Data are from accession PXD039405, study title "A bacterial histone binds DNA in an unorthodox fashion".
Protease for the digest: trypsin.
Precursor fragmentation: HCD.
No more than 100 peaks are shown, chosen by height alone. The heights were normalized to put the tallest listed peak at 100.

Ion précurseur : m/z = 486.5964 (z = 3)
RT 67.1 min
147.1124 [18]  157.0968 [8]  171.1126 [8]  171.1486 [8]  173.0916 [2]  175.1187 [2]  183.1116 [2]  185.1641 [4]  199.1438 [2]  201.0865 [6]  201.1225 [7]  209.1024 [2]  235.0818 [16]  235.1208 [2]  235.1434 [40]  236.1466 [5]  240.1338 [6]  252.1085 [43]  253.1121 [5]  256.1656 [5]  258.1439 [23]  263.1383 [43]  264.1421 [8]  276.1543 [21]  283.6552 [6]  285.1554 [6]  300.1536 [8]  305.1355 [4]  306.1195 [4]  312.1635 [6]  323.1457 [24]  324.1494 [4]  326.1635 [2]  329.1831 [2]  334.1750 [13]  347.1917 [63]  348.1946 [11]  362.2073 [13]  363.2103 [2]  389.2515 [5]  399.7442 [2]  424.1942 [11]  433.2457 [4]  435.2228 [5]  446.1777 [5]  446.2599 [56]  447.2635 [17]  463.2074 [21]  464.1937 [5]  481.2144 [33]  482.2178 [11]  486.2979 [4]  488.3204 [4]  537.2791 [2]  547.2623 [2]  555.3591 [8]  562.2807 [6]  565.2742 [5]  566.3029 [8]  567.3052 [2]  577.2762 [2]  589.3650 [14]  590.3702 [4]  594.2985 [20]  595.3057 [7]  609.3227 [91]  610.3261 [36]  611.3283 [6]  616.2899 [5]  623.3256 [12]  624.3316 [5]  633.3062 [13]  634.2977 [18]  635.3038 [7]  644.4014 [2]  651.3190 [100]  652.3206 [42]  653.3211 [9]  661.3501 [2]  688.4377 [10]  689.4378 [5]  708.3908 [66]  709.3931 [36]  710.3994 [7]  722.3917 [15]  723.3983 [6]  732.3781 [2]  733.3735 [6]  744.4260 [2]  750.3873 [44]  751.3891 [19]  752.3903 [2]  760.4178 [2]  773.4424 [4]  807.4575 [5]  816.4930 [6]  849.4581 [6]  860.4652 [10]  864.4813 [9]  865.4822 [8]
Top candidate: NHATGLGVVYVAEK
Estimated confidence: very strong
Other contenders: -
Molecular formula: C65H104N18O20
Theoretical neutral mass: 1456.7674 Da
Mass error: -0.0 ppm
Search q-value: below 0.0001
Observed mass: 1456.767 Da
Order not shown by the fragments: N1-H2
What each peak is:
m/z 147.11: y1
m/z 276.15: y2
m/z 347.19: y3
m/z 446.26: y4
m/z 609.32: y5
m/z 708.39: y6
m/z 807.46: y7
m/z 864.48: y8
m/z 252.11: b2
m/z 323.15: b3
m/z 424.19: b4
m/z 481.21: b5
m/z 594.30: b6
m/z 651.32: b7
m/z 326.16: b7++
m/z 750.39: b8
m/z 849.46: b9
m/z 258.14: y2-H2O
m/z 329.18: y3-H2O
m/z 235.08: b2-NH3
m/z 305.14: b3-H2O
m/z 306.12: b3-NH3
m/z 463.21: b5-H2O
m/z 577.28: b6-NH3
m/z 633.31: b7-H2O
m/z 634.30: b7-NH3
m/z 732.38: b8-H2O
m/z 566.30: a6
m/z 623.33: a7
m/z 722.39: a8
m/z 157.10: int. GV
m/z 171.11: int. GL
m/z 171.15: int. VV-CO
m/z 173.09: int. AT
m/z 199.14: int. VV
m/z 201.09: int. AE
m/z 209.10: int. HA
m/z 235.14: int. VY-CO
m/z 256.17: int. GVV
m/z 263.14: int. VY
m/z 300.15: int. VAE
m/z 334.18: int. YVA
m/z 362.21: int. VVY
m/z 433.25: int. VYVA
m/z 236.15: int. VY-CO 13C
m/z 253.11: b2 13C
m/z 264.14: int. VY 13C
m/z 324.15: b3 13C
m/z 348.19: y3 13C
m/z 363.21: int. VVY 13C
m/z 447.26: y4 13C
m/z 482.22: b5 13C
m/z 567.31: a6 13C
m/z 595.31: b6 13C
m/z 610.33: y5 13C
m/z 611.33: y5 13C2
m/z 624.33: a7 13C
m/z 635.30: b7-NH3 13C
m/z 652.32: b7 13C
m/z 653.32: b7 13C2
m/z 709.39: y6 13C
m/z 710.40: y6 13C2
m/z 723.40: a8 13C
m/z 751.39: b8 13C
m/z 752.39: b8 13C2
m/z 865.48: y8 13C